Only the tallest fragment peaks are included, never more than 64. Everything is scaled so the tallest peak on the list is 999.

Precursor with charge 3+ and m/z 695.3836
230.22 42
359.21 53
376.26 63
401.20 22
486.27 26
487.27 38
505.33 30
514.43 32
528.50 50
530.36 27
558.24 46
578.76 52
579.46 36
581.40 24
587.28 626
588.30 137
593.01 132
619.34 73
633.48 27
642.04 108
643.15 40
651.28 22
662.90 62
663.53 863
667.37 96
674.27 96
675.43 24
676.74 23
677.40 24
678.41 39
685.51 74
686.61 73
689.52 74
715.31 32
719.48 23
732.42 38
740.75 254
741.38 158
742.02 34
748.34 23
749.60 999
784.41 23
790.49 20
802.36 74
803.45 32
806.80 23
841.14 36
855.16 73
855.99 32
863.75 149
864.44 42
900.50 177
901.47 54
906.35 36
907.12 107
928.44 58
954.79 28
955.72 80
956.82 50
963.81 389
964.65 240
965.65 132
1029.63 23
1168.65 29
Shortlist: {"(tmt)-ELDQSPREPALNEK(tmt)": "99%"}
Mods: a TMT 6/10/11-plex tag on the N-terminus and a TMT 6/10/11-plex tag on K14; Chemical formula: C84[13C]8H152N22[15N]2O30; Theoretical neutral mass: 2083.1315 Da; Precursor error: -1.2 ppm; Share of listed intensity explained: 44%; Bonds covered: 11 of 13; From protein: Na(+)/H(+) exchange regulatory cofactor NHE-RF3 (Pdzk1, Q9JJ40); Position in protein: 104-117; Observed mass: 2083.129 Da; Order not shown by the fragments: P6-R7, P9-A10
Marked peaks: {"y1": 376.26, "y2-H2O": 487.27, "y2": 505.33, "b3": 587.28, "b3 isotope": 588.30, "b8 2+": 593.01, "y3": 619.34, "y9 2+": 642.04, "y10 2+": 685.51, "b4": 715.31, "y4": 732.42, "y11 2+": 749.60, "b5-H2O": 784.41, "b12 2+": 790.49, "b5": 802.36, "y12 2+": 806.80, "y13 2+": 863.75, "y6": 900.50, "y6 isotope": 901.47, "y7": 1029.63, "y8-NH3": 1168.65}

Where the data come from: The sample was obtained from Rattus norvegicus. Experimental condition: strain: Han Wistar (RjHan:WI); time: 12 weeks on diet; diet: CDAA and CSAA animals mixed in one TMT plex. Peptides were generated by digestion with trypsin. Instrument used: Orbitrap Fusion Lumos. Fragmentation used: CID. Fragment tolerance: 0.5 m/z.